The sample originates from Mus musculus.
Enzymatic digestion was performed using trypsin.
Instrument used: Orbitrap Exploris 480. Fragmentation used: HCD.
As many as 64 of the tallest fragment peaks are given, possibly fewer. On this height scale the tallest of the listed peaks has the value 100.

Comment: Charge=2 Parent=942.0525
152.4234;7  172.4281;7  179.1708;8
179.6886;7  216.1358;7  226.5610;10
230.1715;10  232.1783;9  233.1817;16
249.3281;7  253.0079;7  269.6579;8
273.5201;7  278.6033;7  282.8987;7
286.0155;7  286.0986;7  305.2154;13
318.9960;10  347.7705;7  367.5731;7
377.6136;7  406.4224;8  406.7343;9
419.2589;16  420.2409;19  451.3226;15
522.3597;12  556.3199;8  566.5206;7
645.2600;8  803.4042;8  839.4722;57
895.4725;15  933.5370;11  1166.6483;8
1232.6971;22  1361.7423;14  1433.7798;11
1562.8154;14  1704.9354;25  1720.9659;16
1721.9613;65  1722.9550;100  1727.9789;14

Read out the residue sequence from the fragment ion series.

Precursor (2+) at m/z 942.0525: neutral mass 1882.090 Da.

From a start of water plus a proton (19.018), the y ions read from the C-terminal end:
y1 451.3226: +432.3048 = K(+304.21)
y2 522.3597: +71.0371 = A
y(n) 895.4725: +373.1128 = an unresolved gap
Interval from the last y ion to the full peptide (MH+): 987.63 = an unresolved gap

b ladder (N-terminus first), start = proton (1.007):
b1 419.2589: +418.2516 = N with the terminal +304.21
b2 556.3199: +137.0610 = H
b(n) 1232.6971: +676.3772 = an unresolved gap
b(n) 1361.7423: +129.0452 = E
Taking water and the last b ion from MH+ leaves 503.34 = maybe A + K(+304.21); order not shown

From b 556.3199, y 895.4725 and the neutral mass: 432.31 = K(+304.21)
From b 1232.6971, y 895.4725 and the neutral mass: 244.06 = maybe D + E; order not shown

From these steps alone: (tmtpro)-NHK(tmtpro)<244.06>EAK(tmtpro).

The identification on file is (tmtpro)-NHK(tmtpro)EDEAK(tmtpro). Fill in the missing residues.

Gap 244.06 -> ED (244.070)
Its calculated mass is 1882.073 Da, and the precursor gives 1882.090.

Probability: 0.99
Fragment matches: {"451.3226": "y1+", "522.3597": "y2+", "895.4725": "y5+", "419.2589": "b1+", "556.3199": "b2+", "1232.6971": "b5+", "1361.7423": "b6+", "933.5370": "parent-NH3++", "305.2154": "whole tag"}